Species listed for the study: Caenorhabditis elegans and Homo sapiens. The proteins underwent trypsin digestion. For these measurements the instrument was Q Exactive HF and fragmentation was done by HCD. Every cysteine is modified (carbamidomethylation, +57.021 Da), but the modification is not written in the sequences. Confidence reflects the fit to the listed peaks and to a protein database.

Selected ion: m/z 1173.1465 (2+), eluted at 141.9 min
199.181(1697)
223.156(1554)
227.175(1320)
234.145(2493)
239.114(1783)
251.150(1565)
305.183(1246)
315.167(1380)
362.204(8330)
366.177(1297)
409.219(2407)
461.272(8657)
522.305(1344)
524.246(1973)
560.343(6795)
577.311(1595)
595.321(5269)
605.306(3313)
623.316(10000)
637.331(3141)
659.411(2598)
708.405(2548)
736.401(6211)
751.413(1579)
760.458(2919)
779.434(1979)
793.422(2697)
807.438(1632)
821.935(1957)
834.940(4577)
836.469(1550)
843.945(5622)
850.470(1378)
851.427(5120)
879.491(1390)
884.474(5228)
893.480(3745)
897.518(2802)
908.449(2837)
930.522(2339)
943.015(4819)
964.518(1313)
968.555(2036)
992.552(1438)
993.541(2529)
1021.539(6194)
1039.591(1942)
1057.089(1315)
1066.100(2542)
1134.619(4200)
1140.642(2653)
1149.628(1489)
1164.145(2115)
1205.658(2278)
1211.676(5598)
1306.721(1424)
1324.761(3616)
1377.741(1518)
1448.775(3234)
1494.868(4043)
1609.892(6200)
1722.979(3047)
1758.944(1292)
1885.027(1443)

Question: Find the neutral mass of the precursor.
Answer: Evaluating 2 × (m/z − 1.00728) gives 2344.278 Da.

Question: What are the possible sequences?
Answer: VDLGTHIDGLIATAAHTVVVGASK (prob. 0.99)

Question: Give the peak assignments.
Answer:
234.145 y2 +SK
305.183 y3 +A
362.204 y4 +G
461.272 y5 +V
560.343 y6 +V
659.411 y7 +V
760.458 y8 +T
897.518 y9 +H
968.555 y10 +A
1039.591 y11 +A
1140.642 y12 +T
1211.676 y13 +A
1324.761 y14 +I
1494.868 y16 +GL
1609.892 y17 +D
1722.979 y18 +I
930.522 y19^2+ +H
1066.100 y22^2+ +LGT
623.316 b6
736.401 b7 +I
851.427 b8 +D
908.449 b9 +G
1021.539 b10 +L
1134.619 b11 +I
1205.658 b12 +A
1377.741 b14 +TA
1448.775 b15 +A
793.422 b16^2+ +H
843.945 b17^2+ +T
893.480 b18^2+ +V
1885.027 b19 +V
943.015 b19^2+
992.552 b20^2+ +V
1057.089 y22-18^2+
605.306 b6-18
834.940 b17-18^2+
884.474 b18-18^2+
595.321 a6
708.405 a7
993.541 a10
1164.145 precursor-18^2+
199.181 int. LI-28
223.156 int. HI-28
227.175 int. LI
239.114 int. TH
251.150 int. HI
315.167 int. ATAA
366.177 int. HID
409.219 int. LGTH